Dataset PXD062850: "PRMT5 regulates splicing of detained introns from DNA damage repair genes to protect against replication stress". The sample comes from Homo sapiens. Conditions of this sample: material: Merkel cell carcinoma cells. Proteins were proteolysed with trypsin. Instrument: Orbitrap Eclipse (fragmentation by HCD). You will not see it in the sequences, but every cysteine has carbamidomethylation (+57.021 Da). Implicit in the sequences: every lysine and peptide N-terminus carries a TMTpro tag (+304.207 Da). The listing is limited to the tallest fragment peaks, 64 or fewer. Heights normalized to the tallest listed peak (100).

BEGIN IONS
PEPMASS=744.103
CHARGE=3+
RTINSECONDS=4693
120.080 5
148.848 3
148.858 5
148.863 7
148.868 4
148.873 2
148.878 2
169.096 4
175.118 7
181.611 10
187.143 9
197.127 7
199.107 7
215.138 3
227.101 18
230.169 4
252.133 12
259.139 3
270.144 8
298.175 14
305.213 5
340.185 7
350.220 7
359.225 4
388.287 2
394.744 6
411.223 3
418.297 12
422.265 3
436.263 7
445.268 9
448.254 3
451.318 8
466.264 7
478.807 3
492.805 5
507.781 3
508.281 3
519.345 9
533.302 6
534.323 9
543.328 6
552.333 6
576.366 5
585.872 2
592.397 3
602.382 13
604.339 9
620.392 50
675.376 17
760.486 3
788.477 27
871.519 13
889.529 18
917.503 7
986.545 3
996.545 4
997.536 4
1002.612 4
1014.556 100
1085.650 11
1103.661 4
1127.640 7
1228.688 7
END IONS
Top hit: LTTPATLTLPEIAASGLTR (prob. 99%)
Calculated mass: 2229.2905 Da
Share of listed intensity explained: 73%
Organism: Homo sapiens
Neutral mass: 2229.287 Da
What each peak is:
mz,ion
1014.556,y10
620.392,b3
788.477,b5
227.101,internal PE
889.529,b6
675.376,y7
602.382,b3-H2O
871.519,b6-H2O
418.297,b1
252.133,internal TPA-H2O
1085.650,b8-H2O
519.345,b2
604.339,y6
187.143,internal TL-CO
270.144,internal TPA
199.107,internal TP
340.185,internal LPE
917.503,y9
197.127,internal TL-H2O
1127.640,y11
175.118,y1
1228.688,y12
533.302,y5
305.213,intact tag
1103.661,b8
169.096,internal PA
997.536,y10-NH3
1002.612,b7
996.545,y10-H2O
215.138,internal TL
411.223,internal PEIA
259.139,y2-NH3
592.397,a3
508.281,y10++ M+1
760.486,a5
507.781,y10++